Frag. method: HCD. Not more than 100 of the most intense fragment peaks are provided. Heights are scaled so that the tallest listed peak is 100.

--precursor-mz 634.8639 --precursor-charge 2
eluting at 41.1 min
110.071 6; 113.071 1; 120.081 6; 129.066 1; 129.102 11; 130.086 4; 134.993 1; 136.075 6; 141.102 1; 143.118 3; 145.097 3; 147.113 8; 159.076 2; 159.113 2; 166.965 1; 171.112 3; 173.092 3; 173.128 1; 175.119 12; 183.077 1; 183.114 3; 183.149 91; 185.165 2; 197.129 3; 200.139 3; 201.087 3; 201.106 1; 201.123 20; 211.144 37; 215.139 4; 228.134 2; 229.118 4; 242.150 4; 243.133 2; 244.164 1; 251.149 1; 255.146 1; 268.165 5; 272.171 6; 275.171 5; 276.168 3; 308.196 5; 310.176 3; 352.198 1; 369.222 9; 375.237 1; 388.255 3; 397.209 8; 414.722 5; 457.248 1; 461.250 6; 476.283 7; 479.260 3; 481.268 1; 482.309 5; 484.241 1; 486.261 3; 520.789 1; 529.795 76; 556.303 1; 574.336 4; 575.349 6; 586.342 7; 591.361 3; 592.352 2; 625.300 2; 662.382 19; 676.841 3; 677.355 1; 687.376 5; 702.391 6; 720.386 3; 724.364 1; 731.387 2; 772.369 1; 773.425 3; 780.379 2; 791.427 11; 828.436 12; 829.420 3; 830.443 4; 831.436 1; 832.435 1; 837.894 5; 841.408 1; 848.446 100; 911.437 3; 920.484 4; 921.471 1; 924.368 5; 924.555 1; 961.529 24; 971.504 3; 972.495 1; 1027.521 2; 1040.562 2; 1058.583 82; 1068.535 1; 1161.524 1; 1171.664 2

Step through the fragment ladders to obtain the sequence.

With a charge of 2+, the precursor at m/z 634.8639 amounts to 1267.713 Da as a neutral molecule.

y-ion ladder, read starting at the C-terminus, from H2O plus a proton (19.018):
y1 175.119: +156.101 = R
y2 276.168: +101.049 = T
y3 375.237: +99.069 = V
y4 476.283: +101.046 = T
y5 575.349: +99.066 = V
y6 662.382: +87.033 = S
y7 791.427: +129.045 = E
y8 848.446: +57.019 = G
y9 961.529: +113.083 = L/I
y10 1058.583: +97.054 = P
y11 1171.664: +113.081 = L/I
The last y ion falls 97.06 short of MH+, which corresponds to P

The b series goes from the N-terminus, and its starting value is a proton (1.007):
b2 211.144: +210.137 = a gap (could be L/I + P, in either order)
b3 308.196: +97.052 = P

Sequence matched: PLPIGESVTVTR (theoretical mass 1267.714 Da). Caveat: nothing in these steps tells L from I.

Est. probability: 99%
Fragment ions: internal IG-CO = 143.118 | internal IG = 171.112 | internal VT-CO = 173.128 | y1 = 175.119 | internal VT-H2O = 183.114 | a2 = 183.149 | internal VT = 201.123 | b2 = 211.144 | internal PIG = 268.165 | y2 = 276.168 | b3 = 308.196 | y3 = 375.237 | internal PIGE = 397.209 | y4 = 476.283 | y9++ = 481.268 | internal PIGES = 484.241 | y10-H2O++ = 520.789 | y10++ = 529.795 | y5 = 575.349 | y11++ = 586.342 | y6 = 662.382 | y7 = 791.427 | y8-H2O = 830.443 | y8 = 848.446 | y9 = 961.529 | y10-H2O = 1040.562 | y10 = 1058.583 | y11 = 1171.664